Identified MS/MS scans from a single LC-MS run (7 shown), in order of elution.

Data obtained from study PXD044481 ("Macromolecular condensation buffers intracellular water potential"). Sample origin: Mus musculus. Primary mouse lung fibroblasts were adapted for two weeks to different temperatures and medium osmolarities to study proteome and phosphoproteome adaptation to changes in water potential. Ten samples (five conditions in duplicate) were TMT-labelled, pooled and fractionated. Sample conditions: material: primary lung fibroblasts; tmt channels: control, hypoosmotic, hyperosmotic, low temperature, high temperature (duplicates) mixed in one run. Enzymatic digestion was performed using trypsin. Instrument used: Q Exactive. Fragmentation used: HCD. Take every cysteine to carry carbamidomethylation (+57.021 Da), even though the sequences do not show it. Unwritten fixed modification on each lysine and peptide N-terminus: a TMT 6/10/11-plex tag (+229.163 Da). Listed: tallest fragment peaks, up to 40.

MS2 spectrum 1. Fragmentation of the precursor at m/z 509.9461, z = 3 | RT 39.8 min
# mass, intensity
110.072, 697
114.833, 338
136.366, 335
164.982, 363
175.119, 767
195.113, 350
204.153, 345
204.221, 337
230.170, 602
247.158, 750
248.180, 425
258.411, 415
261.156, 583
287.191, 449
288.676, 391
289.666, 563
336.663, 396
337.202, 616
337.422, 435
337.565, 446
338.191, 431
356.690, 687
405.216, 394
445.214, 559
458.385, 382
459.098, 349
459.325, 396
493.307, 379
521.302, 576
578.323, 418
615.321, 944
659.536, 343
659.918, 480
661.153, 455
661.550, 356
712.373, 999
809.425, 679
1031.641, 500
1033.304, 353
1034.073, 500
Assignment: GPHTPPPPGAAGSR, probability 90%
Theoretical neutral mass: 1526.8157 Da | Bond coverage: 6 of 13 | Stretches of unproven order: P2-H3, T4-P5, P8-S13
Fragment assignments:
imm H	110.072
y1	175.119
whole tag	230.170
b3++	261.156
b1	287.191
y8++	356.690
y9++	405.216
a3	493.307
b3	521.302
y7	615.321
y8	712.373
y9	809.425

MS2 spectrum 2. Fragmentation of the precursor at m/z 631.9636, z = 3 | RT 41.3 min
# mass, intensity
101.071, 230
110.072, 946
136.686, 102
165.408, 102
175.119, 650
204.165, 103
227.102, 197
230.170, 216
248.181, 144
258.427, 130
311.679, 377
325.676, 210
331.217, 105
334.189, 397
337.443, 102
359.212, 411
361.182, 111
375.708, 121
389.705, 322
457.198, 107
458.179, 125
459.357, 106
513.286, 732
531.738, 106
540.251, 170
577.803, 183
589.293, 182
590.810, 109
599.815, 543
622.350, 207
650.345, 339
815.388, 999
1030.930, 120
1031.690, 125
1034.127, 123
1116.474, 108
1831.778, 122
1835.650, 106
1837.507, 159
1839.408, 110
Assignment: EPGHQEGDPEVEADR, probability 99%
Theoretical neutral mass: 1892.8703 Da | Bond coverage: 8 of 14 | Stretches of unproven order: P2-G3, E6-D8, P9-E10, V11-E12, A13-D14
Fragment assignments:
imm Q	101.071
imm H	110.072
y1	175.119
int(PE)	227.102
whole tag	230.170
b4++	325.676
a1	331.217
b1	359.212
y3	361.182
b5++	389.705
y8-NH3++	457.198
b3	513.286
b8-NH3++	531.738
b8++	540.251
y5	589.293
a4	622.350
b4	650.345
y7	815.388
y10	1116.474

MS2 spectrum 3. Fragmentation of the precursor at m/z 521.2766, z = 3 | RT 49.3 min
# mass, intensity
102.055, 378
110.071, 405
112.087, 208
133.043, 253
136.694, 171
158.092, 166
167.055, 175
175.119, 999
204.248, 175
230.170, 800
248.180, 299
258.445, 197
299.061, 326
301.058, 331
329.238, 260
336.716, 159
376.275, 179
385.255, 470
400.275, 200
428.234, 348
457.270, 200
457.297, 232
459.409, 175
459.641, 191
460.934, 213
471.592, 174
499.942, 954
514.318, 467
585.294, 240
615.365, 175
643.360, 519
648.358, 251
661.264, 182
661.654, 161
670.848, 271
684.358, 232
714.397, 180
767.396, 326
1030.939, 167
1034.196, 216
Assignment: VANEAM[Oxidation]CRPIR, probability 99%
Theoretical neutral mass: 1560.8068 Da | Bond coverage: 7 of 10 | Stretches of unproven order: M6-R8, P9-I10
Fragment assignments:
imm E	102.055
imm R-NH3	112.087
imm C(cam)	133.043
y1-NH3	158.092
y1	175.119
whole tag	230.170
b1	329.238
y3	385.255
b2	400.275
precursor-CH4SO+++	499.942
b3	514.318
a4	615.365
b4	643.360
y5-NH3	684.358
b5	714.397

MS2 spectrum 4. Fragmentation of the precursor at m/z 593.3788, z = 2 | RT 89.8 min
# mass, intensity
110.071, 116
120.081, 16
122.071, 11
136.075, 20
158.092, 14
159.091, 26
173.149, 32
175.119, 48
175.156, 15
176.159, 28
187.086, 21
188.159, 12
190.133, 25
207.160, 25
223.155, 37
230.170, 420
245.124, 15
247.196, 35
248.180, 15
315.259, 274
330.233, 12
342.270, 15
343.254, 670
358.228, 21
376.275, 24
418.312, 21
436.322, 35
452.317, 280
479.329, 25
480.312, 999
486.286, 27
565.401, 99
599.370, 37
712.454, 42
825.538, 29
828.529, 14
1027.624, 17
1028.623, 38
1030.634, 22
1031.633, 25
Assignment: QQLLLVSR, probability 90%
Theoretical neutral mass: 1184.7444 Da | Bond coverage: 6 of 7 | Stretches of unproven order: V6-S7
Fragment assignments:
y1-NH3	158.092
y1	175.119
whole tag	230.170
y2-NH3	245.124
a1	330.233
b1	358.228
b2	486.286
b3	599.370
b4	712.454
b5	825.538
y7	828.529

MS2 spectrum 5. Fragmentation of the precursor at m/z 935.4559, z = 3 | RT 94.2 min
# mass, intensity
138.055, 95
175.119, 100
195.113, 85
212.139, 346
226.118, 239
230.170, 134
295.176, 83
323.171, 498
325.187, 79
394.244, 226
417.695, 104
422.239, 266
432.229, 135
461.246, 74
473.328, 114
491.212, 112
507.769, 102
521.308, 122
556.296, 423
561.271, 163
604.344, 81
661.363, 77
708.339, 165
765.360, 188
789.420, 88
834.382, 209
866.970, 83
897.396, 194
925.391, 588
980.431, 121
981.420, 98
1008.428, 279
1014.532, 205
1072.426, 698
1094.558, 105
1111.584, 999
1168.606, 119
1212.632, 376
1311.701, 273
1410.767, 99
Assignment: SDEFGCM[Oxidation]PPQVVTPPQQSIQASR, probability 99%
Theoretical neutral mass: 2803.3472 Da | Bond coverage: 15 of 22 | Stretches of unproven order: S1-D2, P8-Q10, P15-Q16, S18-I19, Q20-S22
Fragment assignments:
y1	175.119
int(PP)	195.113
int(PQ)	226.118
whole tag	230.170
int(PPQ)	323.171
int(PQV)	325.187
int(PPQV)	422.239
b2	432.229
y4	461.246
y9++	507.769
int(PPQVV)	521.308
y10++	556.296
b3	561.271
y6	661.363
b4	708.339
b5	765.360
y7	789.420
y16++	866.970
a6	897.396
b6	925.391
b7-CH4SO	1008.428
y9	1014.532
b7	1072.426
y10-NH3	1094.558
y10	1111.584
y11	1212.632
y12	1311.701
y13	1410.767

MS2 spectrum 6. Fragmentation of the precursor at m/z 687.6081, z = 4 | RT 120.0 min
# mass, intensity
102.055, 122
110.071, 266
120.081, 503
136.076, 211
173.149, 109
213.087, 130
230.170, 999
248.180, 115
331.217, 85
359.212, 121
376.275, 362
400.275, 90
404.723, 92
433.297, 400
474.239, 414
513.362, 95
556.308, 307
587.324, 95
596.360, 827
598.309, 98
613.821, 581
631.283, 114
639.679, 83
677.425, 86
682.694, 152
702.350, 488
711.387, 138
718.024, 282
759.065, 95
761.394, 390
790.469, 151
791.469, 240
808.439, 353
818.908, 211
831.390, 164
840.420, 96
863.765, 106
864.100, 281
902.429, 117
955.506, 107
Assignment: EDLDEAFKDDRFPDYGK, probability 99%
Theoretical neutral mass: 2746.4059 Da | Bond coverage: 14 of 16 | Stretches of unproven order: F7-D9
Fragment assignments:
imm E	102.055
imm F	120.081
imm Y	136.076
int(PD)	213.087
whole tag	230.170
a1	331.217
b1	359.212
y1	376.275
y5++	404.723
y2	433.297
b2	474.239
y7++	556.308
b3	587.324
y3	596.360
b11+++	598.309
y8++	613.821
y12+++	639.679
y13+++	682.694
b4	702.350
y4	711.387
b14+++	718.024
b9++	761.394
y5	808.439
b10++	818.908
b5	831.390
b6	902.429
y6	955.506

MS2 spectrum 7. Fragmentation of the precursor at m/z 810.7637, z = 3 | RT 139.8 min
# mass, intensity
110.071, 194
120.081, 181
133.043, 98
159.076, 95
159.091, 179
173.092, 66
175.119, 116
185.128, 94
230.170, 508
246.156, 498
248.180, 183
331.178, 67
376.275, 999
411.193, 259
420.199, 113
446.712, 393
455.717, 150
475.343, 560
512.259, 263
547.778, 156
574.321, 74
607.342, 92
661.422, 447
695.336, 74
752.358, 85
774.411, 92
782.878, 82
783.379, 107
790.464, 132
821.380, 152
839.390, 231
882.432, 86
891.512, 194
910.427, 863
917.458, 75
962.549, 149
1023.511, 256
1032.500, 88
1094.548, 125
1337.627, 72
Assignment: TFGCGSAIASSSLATEWVK, probability 99%
Theoretical neutral mass: 2429.2666 Da | Bond coverage: 12 of 18 | Stretches of unproven order: T1-C4, S10-L13
Fragment assignments:
imm F	120.081
imm C(cam)	133.043
int(SA)	159.076
imm W	159.091
int(AT)	173.092
int(AI)	185.128
whole tag	230.170
y1	376.275
y2	475.343
y3	661.422
b4	695.336
b5	752.358
y4	790.464
b6-H2O	821.380
b6	839.390
a7	882.432
y5	891.512
b7	910.427
y6	962.549
b8	1023.511
b9	1094.548
b12-H2O	1337.627